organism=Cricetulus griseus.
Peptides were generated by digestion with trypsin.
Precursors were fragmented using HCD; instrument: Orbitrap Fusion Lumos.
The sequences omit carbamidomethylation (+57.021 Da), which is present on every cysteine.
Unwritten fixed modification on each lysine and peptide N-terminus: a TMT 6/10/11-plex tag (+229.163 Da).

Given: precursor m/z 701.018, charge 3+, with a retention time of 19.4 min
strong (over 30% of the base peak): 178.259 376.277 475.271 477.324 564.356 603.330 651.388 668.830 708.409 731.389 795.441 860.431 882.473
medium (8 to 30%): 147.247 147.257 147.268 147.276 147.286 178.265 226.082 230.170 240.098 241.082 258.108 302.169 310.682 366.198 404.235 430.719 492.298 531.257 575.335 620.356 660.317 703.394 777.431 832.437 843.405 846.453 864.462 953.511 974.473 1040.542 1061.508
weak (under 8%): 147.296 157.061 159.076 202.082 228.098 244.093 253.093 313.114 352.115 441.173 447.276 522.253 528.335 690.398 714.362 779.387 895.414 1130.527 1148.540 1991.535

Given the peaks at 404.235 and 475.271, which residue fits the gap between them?
The spacing comes out at 71.036. That corresponds to alanine (A), residue mass 71.037.

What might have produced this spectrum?
SSAQQENSSASSGSSTK
Probability: 0.99

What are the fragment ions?
  376.277 y(1)
  477.324 y(2)
  564.356 y(3)
  651.388 y(4)
  708.409 y(5)
  795.441 y(6)
  882.473 y(7)
  953.511 y(8)
  1040.542 y(9)
  404.235 b(2)
  475.271 b(3)
  603.330 b(4)
  731.389 b(5)
  860.431 b(6)
  974.473 b(7)
  1061.508 b(8)
  1148.540 b(9)
  690.398 y(5)-H2O
  777.431 y(6)-H2O
  864.462 y(7)-H2O
  714.362 b(5)-NH3
  843.405 b(6)-NH3
  1130.527 b(9)-H2O
  447.276 a(3)
  575.335 a(4)
  703.394 a(5)
  832.437 a(6)
  159.076 internal SA
  202.082 internal NS
  226.082 internal EN-H2O
  240.098 internal QE-H2O
  244.093 internal EN
  258.108 internal QE
  230.170 tag ion

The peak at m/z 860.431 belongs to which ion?
m/z 860.431 corresponds to b(6), i.e. the first 6 residues (SSAQQE), charge 1+.

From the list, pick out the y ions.
y1, y2, y3, y4, y5, y6, y7, y8 and y9.

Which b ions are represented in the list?
b2, b3, b4, b5, b6, b7, b8 and b9.

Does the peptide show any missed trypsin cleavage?
No missed cleavages.